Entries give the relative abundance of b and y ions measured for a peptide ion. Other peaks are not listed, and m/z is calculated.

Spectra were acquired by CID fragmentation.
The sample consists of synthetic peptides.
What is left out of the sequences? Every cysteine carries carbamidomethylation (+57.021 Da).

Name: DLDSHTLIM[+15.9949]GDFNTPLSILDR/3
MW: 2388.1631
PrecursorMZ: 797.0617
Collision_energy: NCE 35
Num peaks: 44
290.146 6 y2
403.230 19 y3
407.245 18 y7(2+)
431.177 1 b4
457.769 5 y8(2+)
514.790 3 y9(2+)
516.314 11 y4
521.747 8 b9(2+)
550.258 2 b10(2+)
568.236 5 b5
588.325 4 y10(2+)
603.346 21 y5
607.772 27 b11(2+)
669.284 7 b6
674.349 12 y12(2+)
681.306 37 b12(2+)
716.430 13 y6
738.327 37 b13(2+)
747.867 10 y13(2+)
782.368 23 b7
788.851 97 b14(2+)
813.483 100 y7
837.377 4 b15(2+)
860.951 3 y15(2+)
893.919 14 b16(2+)
895.452 34 b8
911.474 2 y16(2+)
914.531 24 y8
937.435 10 b17(2+)
980.004 3 y17(2+)
993.977 13 b18(2+)
1023.520 5 y18(2+)
1028.573 21 y9
1042.487 17 b9
1050.520 15 b19(2+)
1081.033 4 y19(2+)
1099.509 5 b10
1108.033 6 b20(2+)
1175.642 4 y10
1214.536 23 b11
1290.669 2 y11
1361.604 8 b12
1475.647 4 b13
1576.695 6 b14

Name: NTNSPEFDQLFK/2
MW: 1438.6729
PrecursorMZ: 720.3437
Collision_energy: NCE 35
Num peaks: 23
216.098 6 b2
294.181 7 y2
330.141 2 b3
399.213 11 y6(2+)
407.265 4 y3
417.173 24 b4
512.261 9 y8(2+)
535.324 8 y4
555.777 3 y9(2+)
612.798 9 y10(2+)
643.268 3 b6
650.351 10 y5
663.322 5 y11(2+)
790.337 1 b7
797.419 9 y6
905.364 4 b8
926.462 3 y7
1023.515 100 y8
1033.422 2 b9
1110.547 33 y9
1146.506 5 b10
1224.589 26 y10
1293.575 6 b11

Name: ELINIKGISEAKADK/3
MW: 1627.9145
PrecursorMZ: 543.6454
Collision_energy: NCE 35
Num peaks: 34
243.134 4 b2
262.140 6 y2
266.658 6 y5(2+)
331.179 5 y6(2+)
333.177 12 y3
356.218 6 b3
374.695 51 y7(2+)
384.734 5 b7(2+)
431.237 16 y8(2+)
441.276 6 b8(2+)
459.748 49 y9(2+)
461.272 17 y4
470.261 10 b4
484.792 22 b9(2+)
523.796 23 y10(2+)
532.309 92 y5
549.314 1 b10(2+)
580.338 7 y11(2+)
584.832 4 b11(2+)
637.359 7 y12(2+)
648.880 4 b12(2+)
661.352 31 y6
693.901 25 y13(2+)
711.440 29 b6
741.912 33 b14(2+)
748.384 100 y7
750.443 21 y14(2+)
768.461 71 b7
861.468 7 y8
881.545 20 b8
918.489 24 y9
968.578 2 b9
1097.620 2 b10
1168.657 3 b11

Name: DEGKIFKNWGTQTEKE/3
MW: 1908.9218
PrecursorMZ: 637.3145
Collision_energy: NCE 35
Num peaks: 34
245.077 12 b2
276.155 20 y2
302.098 4 b3
368.180 2 y6(2+)
396.690 1 y7(2+)
405.198 4 y3
409.724 6 b7(2+)
430.193 15 b4
466.745 10 b8(2+)
489.730 5 y8(2+)
506.246 18 y4
543.277 24 b5
546.751 11 y9(2+)
559.785 11 b9(2+)
588.296 19 b10(2+)
610.799 15 y10(2+)
684.333 46 y11(2+)
690.346 23 b6
702.849 5 b12(2+)
735.352 23 y6
740.875 98 y12(2+)
753.373 7 b13(2+)
792.373 61 y7
804.923 9 y13(2+)
817.894 53 b14(2+)
818.441 56 b7
833.433 100 y14(2+)
881.942 55 b15(2+)
932.484 6 b8
978.453 20 y8
1092.496 15 y9
1118.563 2 b9
1175.584 1 b10
1220.591 2 y10

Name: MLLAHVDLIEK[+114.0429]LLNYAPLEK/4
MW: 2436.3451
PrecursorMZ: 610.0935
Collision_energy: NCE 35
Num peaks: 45
243.650 2 y4(2+)
245.132 7 b2
358.216 2 b3
390.707 2 b7(2+)
417.721 2 y7(2+)
447.249 3 b8(2+)
474.263 4 y8(2+)
486.292 15 y4
497.618 1 b12(3+)
503.791 2 b9(2+)
530.805 1 y9(2+)
535.313 5 b13(3+)
553.322 2 y13(3+)
557.329 8 y5
566.312 5 b5
568.313 8 b10(2+)
573.327 5 b14(3+)
591.665 11 y14(3+)
624.687 2 y15(3+)
627.682 3 b15(3+)
651.874 5 y10(2+)
670.374 4 y16(3+)
689.382 1 b11(2+)
694.053 16 y17(3+)
716.396 7 y11(2+)
720.393 7 y6
721.406 4 b18(3+)
731.747 100 y18(3+)
745.924 5 b12(2+)
764.420 1 b19(3+)
769.442 52 y19(3+)
772.938 5 y12(2+)
780.407 2 b7
802.466 2 b13(2+)
829.480 2 y13(2+)
834.436 9 y7
859.487 3 b14(2+)
886.993 3 y14(2+)
893.491 4 b8
936.527 1 y15(2+)
941.019 2 b15(2+)
947.520 3 y8
976.537 1 b16(2+)
1006.575 3 b9
1135.618 1 b10

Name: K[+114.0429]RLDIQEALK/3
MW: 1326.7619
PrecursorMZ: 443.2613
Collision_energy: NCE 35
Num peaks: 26
147.113 15 y1
200.127 2 b2(2+)
256.669 15 b3(2+)
260.197 13 y2
294.671 23 y5(2+)
314.182 49 b4(2+)
331.234 32 y3
351.213 51 y6(2+)
370.724 66 b5(2+)
399.246 86 b2
408.727 10 y7(2+)
434.754 92 b6(2+)
460.277 92 y4
465.269 5 y8(2+)
499.275 38 b7(2+)
512.330 8 b3
534.793 58 b8(2+)
543.319 15 y9(2+)
588.335 100 y5
591.336 30 b9(2+)
627.357 35 b4
701.419 30 y6
740.441 11 b5
816.446 2 y7
997.543 1 b7
1068.580 1 b8

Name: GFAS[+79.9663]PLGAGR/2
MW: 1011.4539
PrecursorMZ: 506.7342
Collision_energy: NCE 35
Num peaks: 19
175.119 13 y1
205.097 31 b2
232.140 33 y2
276.134 18 b3
285.672 3 y6(2+)
303.178 16 y3
360.199 67 y4
369.171 10 y7(2+)
404.689 100 y8(2+)
443.133 13 b4
473.283 18 y5
478.223 62 y9(2+)
540.185 7 b5
570.336 95 y6
653.269 8 b6
710.291 13 b7
737.334 49 y7
808.371 49 y8
838.349 3 b9

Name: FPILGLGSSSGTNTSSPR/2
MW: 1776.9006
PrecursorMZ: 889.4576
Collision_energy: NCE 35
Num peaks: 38
272.172 7 y2
358.213 10 b3
359.204 8 y3
446.236 6 y4
453.717 7 y9(2+)
471.297 14 b4
497.233 3 y10(2+)
528.318 21 b5
547.283 18 y5
569.260 7 y12(2+)
625.802 7 y13(2+)
641.402 32 b6
654.313 10 y14(2+)
661.326 12 y6
698.424 15 b7
710.855 18 y15(2+)
762.374 7 y7
767.397 15 y16(2+)
785.456 5 b8
815.923 38 y17(2+)
819.396 29 y8
872.488 69 b9
906.428 30 y9
959.520 2 b10
993.460 30 y10
1016.541 3 b11
1080.492 46 y11
1117.589 10 b12
1137.513 100 y12
1231.632 2 b13
1250.597 39 y13
1307.619 83 y14
1332.679 5 b14
1419.711 6 b15
1420.703 43 y15
1506.743 6 b16
1533.787 8 y16
1603.796 3 b17

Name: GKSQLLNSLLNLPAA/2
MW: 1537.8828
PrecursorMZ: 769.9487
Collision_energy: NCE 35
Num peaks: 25
258.145 30 y3
371.229 9 y4
401.214 1 b4
414.732 1 b8(2+)
485.272 4 y5
514.298 5 b5
584.838 3 b11(2+)
598.356 9 y6
627.382 13 b6
641.380 13 b12(2+)
689.906 24 b13(2+)
711.440 25 y7
725.425 69 b14(2+)
741.425 22 b7
798.472 5 y8
828.457 3 b8
912.515 12 y9
941.541 13 b9
1025.599 6 y10
1054.625 20 b10
1138.683 3 y11
1168.668 17 b11
1266.742 2 y12
1281.753 100 b12
1353.774 3 y13

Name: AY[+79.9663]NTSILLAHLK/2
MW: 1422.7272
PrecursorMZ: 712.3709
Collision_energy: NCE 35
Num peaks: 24
260.197 5 y2
315.074 9 b2
397.256 12 y3
429.117 10 b3
468.293 34 y4
498.316 1 y9(2+)
530.165 16 b4
555.338 6 y10(2+)
581.377 47 y5
582.776 2 b10(2+)
617.197 3 b5
639.318 3 b11(2+)
676.852 5 y11(2+)
694.461 100 y6
730.281 5 b6
807.545 28 y7
843.365 8 b7
894.577 31 y8
956.449 8 b8
995.625 14 y9
1027.486 5 b9
1109.668 10 y10
1164.545 7 b10
1277.629 9 b11

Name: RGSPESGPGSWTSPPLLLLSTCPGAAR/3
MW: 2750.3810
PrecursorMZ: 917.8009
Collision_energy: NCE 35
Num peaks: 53
317.193 2 y3
374.215 1 y4
466.735 1 y9(2+)
471.267 41 y5
523.277 1 y10(2+)
527.257 3 b5
549.752 1 b11(2+)
579.819 1 y11(2+)
600.276 3 b12(2+)
614.289 3 b6
631.298 52 y6
643.792 6 b13(2+)
671.311 2 b7
684.887 3 y13(2+)
692.318 2 b14(2+)
732.346 36 y7
733.413 61 y14(2+)
740.844 2 b15(2+)
768.363 1 b8
776.929 6 y15(2+)
797.386 14 b16(2+)
819.378 55 y8
825.385 3 b9
827.453 5 y16(2+)
853.928 37 b17(2+)
910.471 3 b18(2+)
932.462 28 y9
964.009 2 y18(2+)
967.013 100 b19(2+)
992.520 4 y19(2+)
1010.529 41 b20(2+)
1045.546 18 y10
1061.052 26 b21(2+)
1069.557 4 y21(2+)
1098.496 4 b11
1113.073 3 y22(2+)
1141.068 57 b22(2+)
1158.630 6 y11
1177.594 2 y23(2+)
1189.594 3 b23(2+)
1199.544 8 b12
1218.105 2 b24(2+)
1226.120 2 y24(2+)
1253.623 17 b25(2+)
1269.636 5 y25(2+)
1271.714 4 y12
1286.576 23 b13
1289.142 10 b26(2+)
1368.767 1 y13
1383.629 1 b14
1465.820 9 y14
1552.852 2 y15
1593.766 1 b16

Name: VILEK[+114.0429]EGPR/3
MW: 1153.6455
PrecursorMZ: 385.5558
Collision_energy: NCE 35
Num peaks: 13
213.160 17 b2
272.172 2 y2
326.244 2 b3
329.193 11 y3
349.216 3 b5(2+)
350.690 8 y5(2+)
413.737 3 b6(2+)
415.212 5 y6(2+)
455.286 3 b4
458.236 4 y4
471.754 100 y7(2+)
528.296 7 y8(2+)
700.374 1 y5

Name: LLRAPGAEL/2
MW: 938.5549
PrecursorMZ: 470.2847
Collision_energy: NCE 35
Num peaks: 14
227.175 3 b2
261.145 3 y2
340.216 3 b7(2+)
383.277 3 b3
404.737 100 b8(2+)
413.743 12 y8(2+)
454.314 10 b4
486.256 8 y5
557.293 3 y6
608.388 2 b6
679.425 20 b7
713.394 11 y7
808.468 18 b8
826.478 2 y8